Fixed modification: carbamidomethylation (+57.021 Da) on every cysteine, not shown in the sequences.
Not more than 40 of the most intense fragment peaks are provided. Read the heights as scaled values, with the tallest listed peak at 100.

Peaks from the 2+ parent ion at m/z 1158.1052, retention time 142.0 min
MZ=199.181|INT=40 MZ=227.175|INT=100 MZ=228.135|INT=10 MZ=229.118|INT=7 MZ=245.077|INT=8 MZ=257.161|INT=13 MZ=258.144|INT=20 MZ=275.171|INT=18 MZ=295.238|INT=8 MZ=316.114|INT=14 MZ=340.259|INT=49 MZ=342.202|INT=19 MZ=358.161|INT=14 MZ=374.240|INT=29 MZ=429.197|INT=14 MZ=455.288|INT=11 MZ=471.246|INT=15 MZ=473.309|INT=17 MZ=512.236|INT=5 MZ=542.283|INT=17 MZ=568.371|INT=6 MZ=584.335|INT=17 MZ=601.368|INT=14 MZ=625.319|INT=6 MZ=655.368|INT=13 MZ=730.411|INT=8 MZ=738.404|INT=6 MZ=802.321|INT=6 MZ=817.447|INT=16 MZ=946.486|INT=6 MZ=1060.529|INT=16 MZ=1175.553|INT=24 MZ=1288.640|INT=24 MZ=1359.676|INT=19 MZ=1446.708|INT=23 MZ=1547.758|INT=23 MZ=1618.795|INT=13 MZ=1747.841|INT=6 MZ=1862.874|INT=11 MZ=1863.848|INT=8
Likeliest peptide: ILLLDEATSALDNESEQVVQK
Conf.: 0.99
Other possibilities: -
PTMs: none
Formula: C99H167N25O38
Error: +2.4 ppm
Bonds covered: 18 of 20
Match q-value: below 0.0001
Residues the ladder does not order: Q20-K21
Peak annotations: 227.175: b2, 340.259: b3, 199.181: a2, 374.240: y3, 1175.553: y10, 1288.640: y11, 1547.758: y14, 1446.708: y13, 258.144: y2-NH3, 342.202: int(LLD), 1359.676: y12, 275.171: y2, 473.309: y4, 1060.529: y9, 817.447: y7, 471.246: int(LLDE), 358.161: int(LDE), 601.368: y5, 429.197: int(LDEA), 316.114: int(DEA), 1618.795: y15, 257.161: y2-H2O, 1862.874: y17, 455.288: int(LLLD), 228.135: int(QV), 245.077: int(DE), 730.411: y6, 229.118: int(LD), 568.371: b5, 1747.841: y16, 946.486: y8

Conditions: Species listed for the study: Caenorhabditis elegans and Homo sapiens. Proteolytic enzyme: trypsin. The spectra come from Q Exactive HF, and fragmentation was by HCD.